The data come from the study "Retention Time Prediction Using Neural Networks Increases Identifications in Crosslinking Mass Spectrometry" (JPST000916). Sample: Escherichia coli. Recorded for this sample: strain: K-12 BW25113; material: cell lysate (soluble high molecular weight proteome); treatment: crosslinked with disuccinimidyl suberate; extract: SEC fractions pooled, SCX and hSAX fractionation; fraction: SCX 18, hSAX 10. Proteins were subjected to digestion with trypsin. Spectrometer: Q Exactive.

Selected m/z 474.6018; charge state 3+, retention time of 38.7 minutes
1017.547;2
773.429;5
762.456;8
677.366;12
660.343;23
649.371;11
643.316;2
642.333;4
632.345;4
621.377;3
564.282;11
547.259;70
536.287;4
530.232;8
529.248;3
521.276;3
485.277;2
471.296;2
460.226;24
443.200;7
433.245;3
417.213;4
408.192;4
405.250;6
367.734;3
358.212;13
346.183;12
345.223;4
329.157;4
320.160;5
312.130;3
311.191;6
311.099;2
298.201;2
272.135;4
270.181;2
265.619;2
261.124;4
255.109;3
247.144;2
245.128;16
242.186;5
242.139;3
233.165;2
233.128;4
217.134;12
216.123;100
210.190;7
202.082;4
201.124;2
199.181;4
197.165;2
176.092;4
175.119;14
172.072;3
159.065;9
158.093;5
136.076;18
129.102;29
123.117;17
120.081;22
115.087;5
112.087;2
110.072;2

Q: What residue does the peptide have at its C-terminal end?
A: Arginine, R.

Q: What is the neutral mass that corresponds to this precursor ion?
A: Using (m/z − 1.00728) × 3, the mass is 1420.784 Da.

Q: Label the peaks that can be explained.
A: y1+ at 175.12; y3+ at 346.18; y4+ at 460.23; y5+ at 547.26; y6+ at 660.34; y7+ at 773.43; y9+ at 1017.55; b2+ at 242.19; b3+ at 405.25; b5+ at 649.37; b6+ at 762.46; y1-NH3+ at 158.09; y2-NH3+ at 272.14; y3-NH3+ at 329.16; y4-NH3+ at 443.20; y5-H2O+ at 529.25; y5-NH3+ at 530.23; y5-NH3++ at 265.62; y6-H2O+ at 642.33; y6-NH3+ at 643.32; b4-NH3+ at 485.28; b5-NH3+ at 632.35; a5+ at 621.38; NG internal at 172.07; LS internal at 201.12; SN internal at 202.08; PF-CO internal at 217.13; YP-CO internal at 233.13; PF internal at 245.13; YP internal at 261.12; PFL internal at 358.21; YPF internal at 408.19; PFLL internal at 471.30; YPFL internal at 521.28; KYPF internal at 536.29; imm. R-NH3 at 112.09; imm. F at 120.08; imm. Y at 136.08

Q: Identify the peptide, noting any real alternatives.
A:
1. IKYPFLLSNGNR [98%]